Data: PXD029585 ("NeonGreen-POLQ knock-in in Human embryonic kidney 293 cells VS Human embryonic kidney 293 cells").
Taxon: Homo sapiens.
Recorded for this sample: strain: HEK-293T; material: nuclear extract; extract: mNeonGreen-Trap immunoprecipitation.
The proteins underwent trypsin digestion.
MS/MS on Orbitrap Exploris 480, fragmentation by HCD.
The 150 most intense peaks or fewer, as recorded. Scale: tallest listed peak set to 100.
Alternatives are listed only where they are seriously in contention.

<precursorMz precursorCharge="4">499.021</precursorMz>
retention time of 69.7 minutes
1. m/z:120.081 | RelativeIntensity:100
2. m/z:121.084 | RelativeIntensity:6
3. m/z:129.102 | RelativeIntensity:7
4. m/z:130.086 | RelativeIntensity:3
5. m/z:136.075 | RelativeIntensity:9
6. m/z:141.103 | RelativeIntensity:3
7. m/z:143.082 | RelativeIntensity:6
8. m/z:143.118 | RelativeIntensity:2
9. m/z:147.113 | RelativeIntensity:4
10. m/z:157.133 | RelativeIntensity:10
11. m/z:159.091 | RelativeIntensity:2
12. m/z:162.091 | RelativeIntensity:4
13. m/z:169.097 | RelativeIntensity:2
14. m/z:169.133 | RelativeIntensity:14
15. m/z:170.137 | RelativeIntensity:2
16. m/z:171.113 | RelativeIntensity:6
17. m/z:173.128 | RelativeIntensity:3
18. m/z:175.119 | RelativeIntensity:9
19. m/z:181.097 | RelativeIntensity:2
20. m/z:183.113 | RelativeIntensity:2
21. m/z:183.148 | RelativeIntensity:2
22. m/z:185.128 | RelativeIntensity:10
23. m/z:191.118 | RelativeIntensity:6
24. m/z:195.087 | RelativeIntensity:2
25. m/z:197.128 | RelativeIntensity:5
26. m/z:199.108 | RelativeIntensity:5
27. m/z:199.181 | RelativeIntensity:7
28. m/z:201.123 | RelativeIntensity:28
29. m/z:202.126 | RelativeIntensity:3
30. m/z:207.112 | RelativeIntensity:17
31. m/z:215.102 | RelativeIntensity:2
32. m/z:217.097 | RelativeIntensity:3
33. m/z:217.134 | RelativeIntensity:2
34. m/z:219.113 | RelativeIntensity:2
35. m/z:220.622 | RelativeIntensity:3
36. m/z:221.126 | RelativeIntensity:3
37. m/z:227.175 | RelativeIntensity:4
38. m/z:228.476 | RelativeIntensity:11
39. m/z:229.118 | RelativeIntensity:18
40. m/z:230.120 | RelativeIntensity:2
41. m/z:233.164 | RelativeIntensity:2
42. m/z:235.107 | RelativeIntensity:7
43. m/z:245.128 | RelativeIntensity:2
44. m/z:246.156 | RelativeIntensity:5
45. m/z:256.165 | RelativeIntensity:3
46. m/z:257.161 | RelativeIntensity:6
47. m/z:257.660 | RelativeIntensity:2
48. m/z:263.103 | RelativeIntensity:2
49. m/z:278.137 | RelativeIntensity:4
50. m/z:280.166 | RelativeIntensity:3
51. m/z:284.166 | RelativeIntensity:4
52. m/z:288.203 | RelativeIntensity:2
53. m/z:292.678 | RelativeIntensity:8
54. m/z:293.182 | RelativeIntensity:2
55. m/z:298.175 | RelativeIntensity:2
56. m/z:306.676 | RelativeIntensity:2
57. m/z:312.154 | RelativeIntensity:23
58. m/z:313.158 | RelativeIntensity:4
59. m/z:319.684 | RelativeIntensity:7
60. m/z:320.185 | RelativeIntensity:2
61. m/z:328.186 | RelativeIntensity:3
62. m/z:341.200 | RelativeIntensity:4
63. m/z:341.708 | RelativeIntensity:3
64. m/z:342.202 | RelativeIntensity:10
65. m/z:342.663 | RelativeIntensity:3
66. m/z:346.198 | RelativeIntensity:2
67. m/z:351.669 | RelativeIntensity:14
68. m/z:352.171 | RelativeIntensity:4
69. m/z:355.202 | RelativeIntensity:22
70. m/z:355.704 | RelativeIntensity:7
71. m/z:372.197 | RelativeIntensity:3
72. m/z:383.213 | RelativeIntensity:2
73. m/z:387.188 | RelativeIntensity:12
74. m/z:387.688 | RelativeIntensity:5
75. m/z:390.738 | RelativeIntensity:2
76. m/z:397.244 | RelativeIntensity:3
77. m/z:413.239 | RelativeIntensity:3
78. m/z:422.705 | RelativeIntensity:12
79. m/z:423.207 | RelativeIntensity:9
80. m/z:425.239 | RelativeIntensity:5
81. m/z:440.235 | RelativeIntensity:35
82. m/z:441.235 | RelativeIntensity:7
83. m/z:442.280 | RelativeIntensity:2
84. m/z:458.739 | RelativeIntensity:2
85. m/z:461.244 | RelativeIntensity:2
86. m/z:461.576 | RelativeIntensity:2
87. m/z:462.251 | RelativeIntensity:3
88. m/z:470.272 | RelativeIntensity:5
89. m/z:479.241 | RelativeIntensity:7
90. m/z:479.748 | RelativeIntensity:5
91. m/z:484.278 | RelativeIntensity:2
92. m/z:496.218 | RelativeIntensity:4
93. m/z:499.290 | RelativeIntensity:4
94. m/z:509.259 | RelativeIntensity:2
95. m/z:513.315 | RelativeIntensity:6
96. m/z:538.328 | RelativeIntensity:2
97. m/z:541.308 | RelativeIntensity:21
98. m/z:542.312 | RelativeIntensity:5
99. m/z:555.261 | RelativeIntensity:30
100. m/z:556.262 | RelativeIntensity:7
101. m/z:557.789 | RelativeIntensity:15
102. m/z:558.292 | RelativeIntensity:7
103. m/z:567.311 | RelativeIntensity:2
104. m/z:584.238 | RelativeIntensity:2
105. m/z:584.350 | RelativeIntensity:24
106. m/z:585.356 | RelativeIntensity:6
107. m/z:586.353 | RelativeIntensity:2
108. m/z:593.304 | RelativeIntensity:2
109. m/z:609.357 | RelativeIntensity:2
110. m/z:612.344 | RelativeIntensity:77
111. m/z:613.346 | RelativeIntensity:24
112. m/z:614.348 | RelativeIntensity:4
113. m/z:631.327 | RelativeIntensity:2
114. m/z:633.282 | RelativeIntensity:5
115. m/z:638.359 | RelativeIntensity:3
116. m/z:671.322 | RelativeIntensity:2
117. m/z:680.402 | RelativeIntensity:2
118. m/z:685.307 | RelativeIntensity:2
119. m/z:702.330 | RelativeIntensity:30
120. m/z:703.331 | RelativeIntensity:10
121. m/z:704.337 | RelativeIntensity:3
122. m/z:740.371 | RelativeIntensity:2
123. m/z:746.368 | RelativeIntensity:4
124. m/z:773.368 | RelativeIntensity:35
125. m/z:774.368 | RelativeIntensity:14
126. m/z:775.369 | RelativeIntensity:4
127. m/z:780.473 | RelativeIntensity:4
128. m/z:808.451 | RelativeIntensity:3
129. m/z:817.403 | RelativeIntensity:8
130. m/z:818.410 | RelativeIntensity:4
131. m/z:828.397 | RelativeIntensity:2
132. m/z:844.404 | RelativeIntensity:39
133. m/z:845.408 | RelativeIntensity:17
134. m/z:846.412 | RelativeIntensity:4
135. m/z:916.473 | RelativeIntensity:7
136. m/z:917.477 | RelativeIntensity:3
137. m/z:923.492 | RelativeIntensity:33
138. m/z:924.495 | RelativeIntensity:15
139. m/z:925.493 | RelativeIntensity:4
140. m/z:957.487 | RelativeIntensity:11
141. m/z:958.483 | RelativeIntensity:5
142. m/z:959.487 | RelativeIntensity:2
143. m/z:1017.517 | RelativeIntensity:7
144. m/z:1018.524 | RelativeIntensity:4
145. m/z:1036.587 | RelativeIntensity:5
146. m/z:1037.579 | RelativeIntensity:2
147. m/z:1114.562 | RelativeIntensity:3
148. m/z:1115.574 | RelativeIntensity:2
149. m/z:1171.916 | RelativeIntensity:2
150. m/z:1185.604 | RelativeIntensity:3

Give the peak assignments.
Imm-F = 120.081, Imm-F iso1 = 121.084, int AP-28 = 141.103, int AA = 143.082, a2 = 157.133, int AP = 169.097, int PV-28 = 169.133, int PV-28 iso1 = 170.137, y1 = 175.119, b2 = 185.128, int AF-28 = 191.118, int GH = 195.087, int PV = 197.128, int LL-28 = 199.181, int DL-28 = 201.123, int DL-28 iso1 = 202.126, int VD = 215.102, int AF = 219.113, y4^2+ = 220.622, int LL = 227.175, int DL = 229.118, int DL iso1 = 230.120, y2 = 246.156, int LAA = 256.165, int FD = 263.103, y5^2+ = 278.137, b6^2+ = 306.676, int PVD = 312.154, int PVD iso1 = 313.158, int VDL = 328.186, int DLL = 342.202, y6-18^2+ = 342.663, b7-18^2+ = 346.198, y6^2+ = 351.669, y6^2+ iso1 = 352.171, b7^2+ = 355.202, b7^2+ iso1 = 355.704, y3 = 383.213, y7^2+ = 387.188, y7^2+ iso1 = 387.688, int DLLA = 413.239, y8^2+ = 422.705, y8^2+ iso1 = 423.207, int PVDL = 425.239, y4 = 440.235, y4 iso1 = 441.235, a4 = 442.280, y13^3+ = 461.244, y13^3+ iso1 = 461.576, b9^2+ = 462.251, b4 = 470.272, a5 = 513.315, b5 = 541.308, b5 iso1 = 542.312, y5 = 555.261, y5 iso1 = 556.262, a6 = 584.350, a6 iso1 = 585.356, y11^2+ = 593.304, int PVDLLA = 609.357, b6 = 612.344, b6 iso1 = 613.346, b6 iso2 = 614.348, y6-17 = 685.307, y6 = 702.330, y6 iso1 = 703.331, y6 iso2 = 704.337, y7 = 773.368, y7 iso1 = 774.368, y7 iso2 = 775.369, y8 = 844.404, y8 iso1 = 845.408, y8 iso2 = 846.412, b9 = 923.492, b9 iso1 = 924.495, b9 iso2 = 925.493, y9 = 957.487, y9 iso1 = 958.483, y9 iso2 = 959.487, y11 = 1185.604

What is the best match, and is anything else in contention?
ALREAAPVDLLAAFDGHAR
Estimated confidence: very high
Looks chimeric with: FSFPTVALHSMMK/3 at m/z 499.25, with y1 = 147.113, b2 = 235.107, y5 = 633.282, y6 = 746.368, y7 = 817.403, y8 = 916.473, y9 = 1017.517